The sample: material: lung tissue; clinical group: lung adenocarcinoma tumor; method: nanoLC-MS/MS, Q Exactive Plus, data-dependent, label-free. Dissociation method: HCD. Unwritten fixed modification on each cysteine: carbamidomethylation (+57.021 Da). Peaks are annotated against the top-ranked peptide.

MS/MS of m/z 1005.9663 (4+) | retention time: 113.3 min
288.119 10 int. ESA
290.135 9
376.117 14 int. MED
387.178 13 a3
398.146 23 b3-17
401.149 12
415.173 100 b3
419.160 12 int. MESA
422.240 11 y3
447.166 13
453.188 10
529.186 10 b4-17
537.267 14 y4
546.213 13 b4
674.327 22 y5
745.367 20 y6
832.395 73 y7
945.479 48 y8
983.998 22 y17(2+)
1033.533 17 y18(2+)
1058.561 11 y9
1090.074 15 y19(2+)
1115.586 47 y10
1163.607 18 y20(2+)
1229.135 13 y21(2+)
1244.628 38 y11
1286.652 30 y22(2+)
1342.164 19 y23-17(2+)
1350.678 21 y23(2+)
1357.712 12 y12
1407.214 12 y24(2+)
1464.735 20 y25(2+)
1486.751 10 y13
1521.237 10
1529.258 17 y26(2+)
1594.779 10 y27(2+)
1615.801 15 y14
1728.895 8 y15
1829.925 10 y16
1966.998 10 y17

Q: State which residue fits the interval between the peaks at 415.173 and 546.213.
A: The match is methionine (M): gap 131.040, residue mass 131.040.

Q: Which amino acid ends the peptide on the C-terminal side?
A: The residue is lysine (K).

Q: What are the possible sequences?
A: NNWMESAMEDLQDMFIVHTIEEIEGLISAHDQFK
Reliability: very high
Lower-ranked matches: nothing close

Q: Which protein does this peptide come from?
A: Alpha-actinin-4 (ACTN4, O43707), residues 541 to 574.

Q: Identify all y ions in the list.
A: y3, y4, y5, y6, y7, y8, y9, y10, y11, y12, y13, y14, y15, y16, y17, y18, y19, y20, y21, y22, y23, y24, y25, y26 and y27.

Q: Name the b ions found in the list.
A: b3 and b4.

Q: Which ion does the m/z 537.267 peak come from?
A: The signal at m/z 537.267 corresponds to y4, namely the last 4 residues (DQFK), charge 1+.